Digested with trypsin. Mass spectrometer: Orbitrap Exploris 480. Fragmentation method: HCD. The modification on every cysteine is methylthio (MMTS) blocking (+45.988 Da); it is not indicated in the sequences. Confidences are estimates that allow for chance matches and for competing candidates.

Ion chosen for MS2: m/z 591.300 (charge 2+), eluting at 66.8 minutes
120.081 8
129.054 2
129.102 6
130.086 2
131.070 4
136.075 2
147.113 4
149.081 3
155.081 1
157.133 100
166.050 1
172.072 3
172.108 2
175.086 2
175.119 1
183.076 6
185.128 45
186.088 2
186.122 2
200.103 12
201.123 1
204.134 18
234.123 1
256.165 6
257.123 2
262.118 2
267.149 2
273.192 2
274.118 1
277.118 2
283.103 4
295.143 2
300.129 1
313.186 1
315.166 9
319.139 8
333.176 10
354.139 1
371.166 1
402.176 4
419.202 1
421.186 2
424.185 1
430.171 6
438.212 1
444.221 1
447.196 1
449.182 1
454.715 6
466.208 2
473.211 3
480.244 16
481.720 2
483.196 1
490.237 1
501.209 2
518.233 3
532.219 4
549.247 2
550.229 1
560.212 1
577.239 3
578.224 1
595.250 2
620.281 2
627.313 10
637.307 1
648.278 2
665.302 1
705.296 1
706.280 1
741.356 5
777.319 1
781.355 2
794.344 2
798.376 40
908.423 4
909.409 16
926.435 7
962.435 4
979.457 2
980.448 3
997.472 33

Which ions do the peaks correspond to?
- Imm-F, 120.081
- y1-H2O+, 129.102
- y1-NH3+, 130.086
- y1+, 147.113
- a2+, 157.133
- int. GN, 172.072
- int. AQ-CO, 172.108
- b2+, 185.128
- int. QG, 186.088
- y2-H2O+, 186.122
- int. AQ, 200.103
- y2+, 204.134
- int. NF-CO, 234.123
- b3+, 256.165
- int. AQG, 257.123
- int. NF, 262.118
- int. FF-CO, 267.149
- int. FE, 277.118
- int. FF, 295.143
- int. QGN, 300.129
- int. IAQ, 313.186
- y3-H2O+, 315.166
- int. GNF, 319.139
- y3+, 333.176
- int. AQGN, 371.166
- int. FFE, 424.185
- int. QGNF, 447.196
- y8-H2O++, 454.715
- int. GNFF, 466.208
- y4+, 480.244
- y9-H2O++, 490.237
- y5+, 627.313
- y6+, 741.356
- y7-NH3+, 781.355
- y7+, 798.376
- y8-H2O+, 908.423
- y8-NH3+, 909.409
- y8+, 926.435
- y9-H2O+, 979.457
- y9-NH3+, 980.448
- y9+, 997.472

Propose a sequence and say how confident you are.
AIAQGNFFEGK (secure)

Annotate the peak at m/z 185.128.
The peak at m/z 185.128 belongs to b2+, i.e. the first 2 residues (AI), charge 1+.

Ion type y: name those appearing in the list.
y1, y2, y3, y4, y5, y6, y7, y8 and y9.

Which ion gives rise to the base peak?
For m/z 157.133, the assignment is a2+: the first 2 residues (AI), charge 1+, minus CO.